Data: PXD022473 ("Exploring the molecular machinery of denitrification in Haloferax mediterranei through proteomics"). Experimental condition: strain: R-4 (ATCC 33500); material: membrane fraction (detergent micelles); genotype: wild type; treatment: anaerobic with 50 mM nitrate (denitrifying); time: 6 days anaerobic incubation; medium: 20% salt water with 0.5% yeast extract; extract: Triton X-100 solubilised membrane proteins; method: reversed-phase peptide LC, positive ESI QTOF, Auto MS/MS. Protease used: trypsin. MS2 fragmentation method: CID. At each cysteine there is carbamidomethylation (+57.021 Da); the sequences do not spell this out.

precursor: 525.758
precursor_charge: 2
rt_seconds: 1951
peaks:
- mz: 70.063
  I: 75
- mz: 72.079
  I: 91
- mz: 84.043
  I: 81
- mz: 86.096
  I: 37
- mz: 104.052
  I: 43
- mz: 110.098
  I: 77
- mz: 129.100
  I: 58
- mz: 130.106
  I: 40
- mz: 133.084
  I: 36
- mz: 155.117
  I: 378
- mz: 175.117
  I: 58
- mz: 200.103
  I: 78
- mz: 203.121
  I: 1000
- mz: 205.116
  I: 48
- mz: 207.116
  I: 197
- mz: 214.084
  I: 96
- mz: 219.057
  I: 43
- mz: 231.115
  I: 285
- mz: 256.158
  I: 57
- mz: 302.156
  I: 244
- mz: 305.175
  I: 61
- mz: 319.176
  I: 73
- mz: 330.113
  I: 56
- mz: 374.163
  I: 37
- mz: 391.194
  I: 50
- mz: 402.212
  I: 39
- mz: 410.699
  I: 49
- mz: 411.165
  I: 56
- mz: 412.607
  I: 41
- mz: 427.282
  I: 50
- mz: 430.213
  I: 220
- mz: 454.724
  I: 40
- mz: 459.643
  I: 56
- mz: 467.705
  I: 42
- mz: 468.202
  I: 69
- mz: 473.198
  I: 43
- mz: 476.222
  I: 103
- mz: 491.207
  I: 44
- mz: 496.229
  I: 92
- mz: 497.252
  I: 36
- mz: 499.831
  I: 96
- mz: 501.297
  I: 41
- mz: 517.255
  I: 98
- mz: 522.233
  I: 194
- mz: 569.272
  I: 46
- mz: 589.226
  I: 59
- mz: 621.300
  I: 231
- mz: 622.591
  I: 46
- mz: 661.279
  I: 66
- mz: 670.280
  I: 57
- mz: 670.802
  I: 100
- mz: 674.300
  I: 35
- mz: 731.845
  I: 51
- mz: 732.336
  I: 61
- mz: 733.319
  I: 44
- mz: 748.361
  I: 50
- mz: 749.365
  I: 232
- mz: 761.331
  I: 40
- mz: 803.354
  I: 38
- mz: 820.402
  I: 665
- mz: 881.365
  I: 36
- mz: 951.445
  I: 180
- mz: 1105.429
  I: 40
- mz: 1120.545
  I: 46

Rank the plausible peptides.
VMAQVMSER
Est. probability: 0.99

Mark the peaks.
a2 (203.121), y7 (820.402), b2 (231.115), b3 (302.156), y6 (749.365), y5 (621.300), b4 (430.213), y4 (522.233), y8 (951.445), y8(2+) (476.222), immonium V (72.079), AQ internal (200.103), y6-NH3 (732.336), y1 (175.117), y3 (391.194), y7(2+) (410.699), immonium M (104.052), y8-NH3(2+) (467.705), y3-NH3 (374.163)

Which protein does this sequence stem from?
ABC-type branched-chain amino acid transport systems, substrate-binding protein (livJ, I3R8C2), residues 370 to 378 (other genes whose proteins hold it: 1).

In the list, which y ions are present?
y1, y3, y4, y5, y6, y7 and y8.